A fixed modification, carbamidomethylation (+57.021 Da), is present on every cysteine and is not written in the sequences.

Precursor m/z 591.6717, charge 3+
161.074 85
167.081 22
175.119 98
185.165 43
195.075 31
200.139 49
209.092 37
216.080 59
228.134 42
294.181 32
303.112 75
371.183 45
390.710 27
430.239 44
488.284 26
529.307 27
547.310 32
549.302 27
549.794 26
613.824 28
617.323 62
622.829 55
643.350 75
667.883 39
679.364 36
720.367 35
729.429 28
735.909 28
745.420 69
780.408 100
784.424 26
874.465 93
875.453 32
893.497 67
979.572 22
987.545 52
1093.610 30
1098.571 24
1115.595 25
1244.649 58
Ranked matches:
* EPIVGLASLIHNVPSAR (very high, 99%)
Formula: C79H133N23O23 | Calculated mass: 1771.9945 Da | Precursor mass error: -0.7 ppm | Matched intensity: 32% | Bonds covered: 8 of 16 | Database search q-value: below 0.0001 | Protein match: Poly(A) polymerase I (pcnB, Q1LJ89) | Location: 244-260 | Species: Cupriavidus metallidurans | Stretches of unproven order: E1-V4, G5-A7, S8-L9, P14-A16
Peak labels: {"175.12": "y1", "209.09": "b2-H2O", "390.71": "y7++", "430.24": "y4", "529.31": "y5", "547.31": "y10++", "643.35": "y6", "667.88": "y13++", "780.41": "y7", "893.50": "y8", "1093.61": "y10"}

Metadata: In terms of species, the sample is from Cupriavidus metallidurans CH34. Sample details: medium: Tris-buffered mineral salt medium with sodium gluconate. Proteolytic enzyme: trypsin. Precursors were fragmented using HCD; instrument: Orbitrap Exploris 480.